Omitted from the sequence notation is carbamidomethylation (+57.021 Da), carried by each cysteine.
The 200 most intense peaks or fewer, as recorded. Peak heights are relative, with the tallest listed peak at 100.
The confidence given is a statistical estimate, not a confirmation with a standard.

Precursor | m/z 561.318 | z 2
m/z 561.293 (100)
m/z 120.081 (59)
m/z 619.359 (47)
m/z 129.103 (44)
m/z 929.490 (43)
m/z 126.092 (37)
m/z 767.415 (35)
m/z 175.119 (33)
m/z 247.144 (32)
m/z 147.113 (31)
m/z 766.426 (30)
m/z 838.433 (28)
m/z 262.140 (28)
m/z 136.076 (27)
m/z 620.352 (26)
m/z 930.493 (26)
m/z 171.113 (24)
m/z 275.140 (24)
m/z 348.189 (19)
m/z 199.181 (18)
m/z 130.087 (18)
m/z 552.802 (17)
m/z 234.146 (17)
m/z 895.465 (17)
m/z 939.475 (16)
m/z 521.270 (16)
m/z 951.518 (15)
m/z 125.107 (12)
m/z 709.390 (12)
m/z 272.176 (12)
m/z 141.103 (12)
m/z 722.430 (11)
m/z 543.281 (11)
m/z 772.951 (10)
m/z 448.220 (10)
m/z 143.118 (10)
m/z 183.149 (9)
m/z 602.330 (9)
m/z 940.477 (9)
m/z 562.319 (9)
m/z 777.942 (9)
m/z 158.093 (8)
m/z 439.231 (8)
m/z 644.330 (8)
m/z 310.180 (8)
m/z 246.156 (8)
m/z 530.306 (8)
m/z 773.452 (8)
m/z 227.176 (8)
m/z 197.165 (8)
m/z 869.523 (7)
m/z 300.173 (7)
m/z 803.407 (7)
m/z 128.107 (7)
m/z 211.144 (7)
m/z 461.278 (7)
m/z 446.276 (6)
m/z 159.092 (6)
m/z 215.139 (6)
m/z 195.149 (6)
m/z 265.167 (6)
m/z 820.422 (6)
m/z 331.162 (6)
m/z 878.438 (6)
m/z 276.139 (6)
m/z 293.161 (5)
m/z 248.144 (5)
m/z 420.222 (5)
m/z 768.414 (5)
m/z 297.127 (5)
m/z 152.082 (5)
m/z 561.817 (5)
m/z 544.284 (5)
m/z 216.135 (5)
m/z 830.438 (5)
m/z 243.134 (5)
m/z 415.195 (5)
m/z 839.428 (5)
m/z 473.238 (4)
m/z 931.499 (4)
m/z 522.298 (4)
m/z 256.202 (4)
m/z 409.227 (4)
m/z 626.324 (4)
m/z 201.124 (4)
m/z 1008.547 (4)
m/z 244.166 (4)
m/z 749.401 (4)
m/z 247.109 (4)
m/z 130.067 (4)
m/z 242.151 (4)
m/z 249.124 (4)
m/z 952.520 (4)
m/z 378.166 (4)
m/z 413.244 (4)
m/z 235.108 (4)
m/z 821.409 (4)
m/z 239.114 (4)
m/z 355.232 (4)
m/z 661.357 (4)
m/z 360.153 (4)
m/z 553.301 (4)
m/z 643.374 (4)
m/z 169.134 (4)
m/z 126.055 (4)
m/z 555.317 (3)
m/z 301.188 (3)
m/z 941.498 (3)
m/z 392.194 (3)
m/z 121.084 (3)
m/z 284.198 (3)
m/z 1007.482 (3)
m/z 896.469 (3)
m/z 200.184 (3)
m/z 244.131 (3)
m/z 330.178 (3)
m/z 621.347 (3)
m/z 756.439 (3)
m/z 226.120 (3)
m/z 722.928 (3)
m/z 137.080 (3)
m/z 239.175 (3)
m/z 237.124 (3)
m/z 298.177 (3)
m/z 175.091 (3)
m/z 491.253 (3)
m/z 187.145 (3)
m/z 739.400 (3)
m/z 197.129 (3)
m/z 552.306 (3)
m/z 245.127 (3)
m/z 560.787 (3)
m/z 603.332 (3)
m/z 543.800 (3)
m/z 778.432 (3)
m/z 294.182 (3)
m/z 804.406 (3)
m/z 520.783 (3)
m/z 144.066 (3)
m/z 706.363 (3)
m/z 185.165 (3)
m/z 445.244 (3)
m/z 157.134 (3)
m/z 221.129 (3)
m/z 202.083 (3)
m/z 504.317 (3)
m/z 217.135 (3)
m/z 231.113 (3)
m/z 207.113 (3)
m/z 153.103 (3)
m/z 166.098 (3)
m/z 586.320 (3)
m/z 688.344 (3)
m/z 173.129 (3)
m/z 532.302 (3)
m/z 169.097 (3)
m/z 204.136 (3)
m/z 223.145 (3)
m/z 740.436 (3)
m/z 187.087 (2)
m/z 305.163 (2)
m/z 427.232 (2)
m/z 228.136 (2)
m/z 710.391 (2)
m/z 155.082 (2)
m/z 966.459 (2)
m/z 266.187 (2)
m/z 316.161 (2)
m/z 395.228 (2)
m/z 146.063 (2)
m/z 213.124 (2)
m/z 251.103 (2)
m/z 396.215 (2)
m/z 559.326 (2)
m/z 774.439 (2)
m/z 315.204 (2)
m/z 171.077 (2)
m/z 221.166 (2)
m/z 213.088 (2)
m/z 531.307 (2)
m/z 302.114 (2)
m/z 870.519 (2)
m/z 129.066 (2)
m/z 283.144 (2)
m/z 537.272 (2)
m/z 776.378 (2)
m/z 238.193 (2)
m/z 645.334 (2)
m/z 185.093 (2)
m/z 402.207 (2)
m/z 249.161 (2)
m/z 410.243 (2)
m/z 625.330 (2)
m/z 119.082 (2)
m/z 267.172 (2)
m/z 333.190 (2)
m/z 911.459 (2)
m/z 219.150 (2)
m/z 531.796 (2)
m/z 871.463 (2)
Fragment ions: 120.081 imm(F), 129.103 y1-H2O, 147.113 y1, 838.433 y7, 171.113 b1, 348.189 y3, 130.087 y1-NH3, 552.802 p-NH3++, 234.146 y2, 951.518 y8, 709.390 y6, 543.281 b4-NH3, 143.118 a1, 644.330 b5-NH3, 461.278 y4, 820.422 y7-H2O, 331.162 y3-NH3, 544.284 b4-NH3 isotope, 216.135 y2-H2O, 256.202 a2, 952.520 y8 isotope, 378.166 int. EFT, 413.244 b3, 821.409 y7-NH3, 661.357 b5, 360.153 int. EFT-H2O, 553.301 p-NH3++ isotope, 121.084 imm(F) isotope, 284.198 b2, 330.178 y3-H2O, 491.253 int. LEFT, 552.306 p-H2O++, 710.391 y6 isotope, 266.187 b2-H2O, 395.228 b3-H2O, 396.215 b3-NH3, 774.439 b6, 645.334 b5-NH3 isotope, 267.172 b2-NH3, 871.463 b7-NH3
Peptide: [Acetyl]-KLEFTINSK (confidence 0.90)
Modifications: acetylation on the N-terminus
Calculated monoisotopic mass: 1120.6128 Da
Cleavages seen: 7 of 8
Precursor neutral mass: 1120.621 Da
Stretches of unproven order: F4-T5

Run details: The biological source of the sample is Bombyx mori. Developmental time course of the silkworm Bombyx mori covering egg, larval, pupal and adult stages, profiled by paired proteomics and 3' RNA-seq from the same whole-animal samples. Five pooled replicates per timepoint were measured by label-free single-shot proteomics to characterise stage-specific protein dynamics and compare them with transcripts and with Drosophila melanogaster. The sample: material: whole animal; time: pupa, day 3 post-pupation; stage: pupa. The digestion used trypsin. The mass spectrometer used was Orbitrap Exploris 480, with HCD as the fragmentation method.